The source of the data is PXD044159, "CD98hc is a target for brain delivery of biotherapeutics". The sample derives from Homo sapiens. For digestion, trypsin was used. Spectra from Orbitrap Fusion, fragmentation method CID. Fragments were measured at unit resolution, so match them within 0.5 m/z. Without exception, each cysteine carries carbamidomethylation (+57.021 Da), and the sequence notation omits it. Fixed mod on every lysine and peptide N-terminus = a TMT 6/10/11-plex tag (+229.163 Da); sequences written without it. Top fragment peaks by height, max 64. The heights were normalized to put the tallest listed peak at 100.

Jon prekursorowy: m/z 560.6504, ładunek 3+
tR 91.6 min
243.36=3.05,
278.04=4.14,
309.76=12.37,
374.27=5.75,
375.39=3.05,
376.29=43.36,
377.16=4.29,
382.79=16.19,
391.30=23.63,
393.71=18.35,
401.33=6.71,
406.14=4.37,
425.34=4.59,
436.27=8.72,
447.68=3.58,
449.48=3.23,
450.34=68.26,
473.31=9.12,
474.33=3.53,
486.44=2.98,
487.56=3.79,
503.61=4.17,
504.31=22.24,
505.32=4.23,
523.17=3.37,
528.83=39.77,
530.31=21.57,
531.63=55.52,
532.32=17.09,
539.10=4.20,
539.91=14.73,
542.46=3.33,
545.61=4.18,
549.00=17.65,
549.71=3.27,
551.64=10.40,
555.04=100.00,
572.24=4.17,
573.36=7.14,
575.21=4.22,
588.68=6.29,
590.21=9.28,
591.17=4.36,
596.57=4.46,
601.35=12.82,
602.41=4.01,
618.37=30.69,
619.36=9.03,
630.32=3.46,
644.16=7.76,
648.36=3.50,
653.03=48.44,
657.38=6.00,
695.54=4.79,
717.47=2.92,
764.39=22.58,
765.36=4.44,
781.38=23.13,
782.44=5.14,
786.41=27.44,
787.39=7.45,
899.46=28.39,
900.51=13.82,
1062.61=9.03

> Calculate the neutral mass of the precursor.
Taking the proton mass 1.00728 off the m/z and then multiplying by 3 gives 1678.929 Da.

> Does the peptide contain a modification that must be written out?
Negative.

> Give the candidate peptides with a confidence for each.
1. DALQEIYNQK, 99%

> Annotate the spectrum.
ion	m/z
y3++	309.76
y1	376.29
y1 iso1	377.16
y4++	391.30
b5++	393.71
y5++	447.68
b6++	450.34
y2	504.31
y2 iso1	505.32
b7++	531.63
y3-NH3	601.35
y3-NH3 iso1	602.41
y3	618.37
y3 iso1	619.36
b9++	653.03
b4	657.38
y4-NH3	764.39
y4-NH3 iso1	765.36
y4	781.38
y4 iso1	782.44
b5	786.41
b5 iso1	787.39
b6	899.46
b6 iso1	900.51
b7	1062.61

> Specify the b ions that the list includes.
b4, b5, b6, b7 and b9.